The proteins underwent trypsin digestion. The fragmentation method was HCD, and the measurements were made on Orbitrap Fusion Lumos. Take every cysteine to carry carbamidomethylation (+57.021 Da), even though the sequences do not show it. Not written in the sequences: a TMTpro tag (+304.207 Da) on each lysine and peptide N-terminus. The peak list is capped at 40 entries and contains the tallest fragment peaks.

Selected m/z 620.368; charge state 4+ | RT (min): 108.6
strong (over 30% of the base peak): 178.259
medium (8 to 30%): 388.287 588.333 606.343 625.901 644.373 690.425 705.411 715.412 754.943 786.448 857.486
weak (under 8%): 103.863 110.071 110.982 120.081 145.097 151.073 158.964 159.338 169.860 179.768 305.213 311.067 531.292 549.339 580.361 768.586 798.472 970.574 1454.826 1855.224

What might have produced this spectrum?
EATVLKEELAAALQEVR [very strong, 99%]

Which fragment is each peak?
m/z 531.29: y4
m/z 644.37: y5
m/z 715.41: y6
m/z 786.45: y7
m/z 857.49: y8
m/z 970.57: y9
m/z 606.34: b3
m/z 705.41: b4
m/z 625.90: b6++
m/z 690.43: b7++
m/z 754.94: b8++
m/z 588.33: b3-H2O
m/z 305.21: tag ion

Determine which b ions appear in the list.
b3, b4, b6, b7 and b8.

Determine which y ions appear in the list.
y4, y5, y6, y7, y8 and y9.

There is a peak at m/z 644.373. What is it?
Identity of m/z 644.373: y5 - the last 5 residues (LQEVR), charge 1+.